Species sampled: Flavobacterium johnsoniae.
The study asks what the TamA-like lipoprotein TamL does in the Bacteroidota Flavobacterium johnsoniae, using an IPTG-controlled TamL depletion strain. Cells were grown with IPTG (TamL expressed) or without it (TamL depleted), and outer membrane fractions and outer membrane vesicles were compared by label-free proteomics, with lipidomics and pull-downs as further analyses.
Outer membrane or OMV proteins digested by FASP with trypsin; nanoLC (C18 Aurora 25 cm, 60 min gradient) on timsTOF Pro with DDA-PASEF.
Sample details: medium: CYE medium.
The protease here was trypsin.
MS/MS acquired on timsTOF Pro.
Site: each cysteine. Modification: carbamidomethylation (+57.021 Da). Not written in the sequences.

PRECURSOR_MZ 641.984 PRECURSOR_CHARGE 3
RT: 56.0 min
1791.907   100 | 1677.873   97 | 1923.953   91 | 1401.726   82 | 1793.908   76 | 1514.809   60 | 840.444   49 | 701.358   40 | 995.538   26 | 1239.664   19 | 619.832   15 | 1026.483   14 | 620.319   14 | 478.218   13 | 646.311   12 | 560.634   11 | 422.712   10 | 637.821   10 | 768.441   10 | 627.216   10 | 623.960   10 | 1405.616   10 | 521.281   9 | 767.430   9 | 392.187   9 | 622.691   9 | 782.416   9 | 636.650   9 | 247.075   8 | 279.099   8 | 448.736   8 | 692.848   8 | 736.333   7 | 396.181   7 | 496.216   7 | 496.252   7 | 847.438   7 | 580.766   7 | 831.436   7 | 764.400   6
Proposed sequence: MDYLYDKVETYDKLK
Match probability: 99%
Modifications: none | Formula: C88H134N18O28S | Calculated monoisotopic mass: 1922.9336 Da | Matched intensity: 38% | Order not shown by the fragments: M1-D2, D6-K7, T10-K15
Labelled peaks:
247.075 → b2
448.736 → y7++
619.832 → y10++
692.848 → y11-NH3++
701.358 → y11++
767.430 → y6
995.538 → y8
1401.726 → y11
1514.809 → y12
1677.873 → y13